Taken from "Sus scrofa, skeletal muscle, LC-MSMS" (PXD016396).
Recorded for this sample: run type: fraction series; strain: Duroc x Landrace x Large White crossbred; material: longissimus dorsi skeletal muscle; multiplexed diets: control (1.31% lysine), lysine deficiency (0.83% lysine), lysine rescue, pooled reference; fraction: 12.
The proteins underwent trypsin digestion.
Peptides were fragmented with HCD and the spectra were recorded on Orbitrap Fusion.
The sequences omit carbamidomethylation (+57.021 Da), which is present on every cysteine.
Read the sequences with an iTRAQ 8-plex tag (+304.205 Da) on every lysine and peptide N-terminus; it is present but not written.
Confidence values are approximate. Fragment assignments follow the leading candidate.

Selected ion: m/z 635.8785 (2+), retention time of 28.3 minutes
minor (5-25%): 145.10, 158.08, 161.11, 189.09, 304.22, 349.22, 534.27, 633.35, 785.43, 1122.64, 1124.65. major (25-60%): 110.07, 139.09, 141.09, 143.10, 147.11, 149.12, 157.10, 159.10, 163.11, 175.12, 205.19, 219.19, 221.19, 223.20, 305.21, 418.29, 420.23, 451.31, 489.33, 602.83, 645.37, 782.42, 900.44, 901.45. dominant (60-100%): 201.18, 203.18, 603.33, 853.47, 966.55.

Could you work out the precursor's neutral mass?
Take the m/z, subtract 1.00728, multiply what remains by 2, and you get 1269.742 Da.

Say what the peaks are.
110.07 (imm(H)); 175.12 (y1); 349.22 (b4(2+)); 418.29 (b1); 489.33 (b2); 645.37 (y6); 782.42 (y7); 853.47 (y8)

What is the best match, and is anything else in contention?
LAHALQSAR
Chance of being right: 99%